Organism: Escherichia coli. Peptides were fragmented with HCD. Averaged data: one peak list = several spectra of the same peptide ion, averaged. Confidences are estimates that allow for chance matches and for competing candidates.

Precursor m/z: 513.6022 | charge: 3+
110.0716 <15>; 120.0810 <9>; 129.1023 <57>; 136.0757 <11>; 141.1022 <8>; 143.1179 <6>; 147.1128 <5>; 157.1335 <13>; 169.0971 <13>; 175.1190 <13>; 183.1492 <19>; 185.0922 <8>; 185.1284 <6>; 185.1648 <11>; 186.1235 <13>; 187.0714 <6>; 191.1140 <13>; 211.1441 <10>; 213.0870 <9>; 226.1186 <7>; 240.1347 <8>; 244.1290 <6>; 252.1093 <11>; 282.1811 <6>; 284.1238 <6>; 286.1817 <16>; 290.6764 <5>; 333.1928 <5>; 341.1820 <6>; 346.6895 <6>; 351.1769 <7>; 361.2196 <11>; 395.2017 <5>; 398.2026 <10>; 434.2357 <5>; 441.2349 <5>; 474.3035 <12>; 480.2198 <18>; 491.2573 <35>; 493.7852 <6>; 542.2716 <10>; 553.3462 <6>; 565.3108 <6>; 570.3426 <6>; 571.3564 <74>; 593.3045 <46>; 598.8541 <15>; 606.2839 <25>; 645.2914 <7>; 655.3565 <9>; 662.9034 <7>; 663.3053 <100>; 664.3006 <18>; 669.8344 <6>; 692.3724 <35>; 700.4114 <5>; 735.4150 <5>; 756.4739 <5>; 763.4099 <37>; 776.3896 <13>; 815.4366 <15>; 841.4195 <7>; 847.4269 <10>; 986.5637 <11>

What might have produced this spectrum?
HNVELVAIGN[Deamidated]GTASR
Estimated confidence: very strong, 99%

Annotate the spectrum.
imm(H) = 110.0716, internal AI-28 = 157.1335, y_1 = 175.1190, internal AI = 185.1284, b_2 = 252.1093, b_6^2 = 346.6895, b_3 = 351.1769, y_4 = 434.2357, b_4 = 480.2198, y_5 = 491.2573, a_5 = 565.3108, b_5 = 593.3045, y_6 = 606.2839, y_7-18 = 645.2914, y_7 = 663.3053, y_7 iso1 = 664.3006, b_6 = 692.3724, a_7 = 735.4150, b_7 = 763.4099, y_8 = 776.3896, y_9 = 847.4269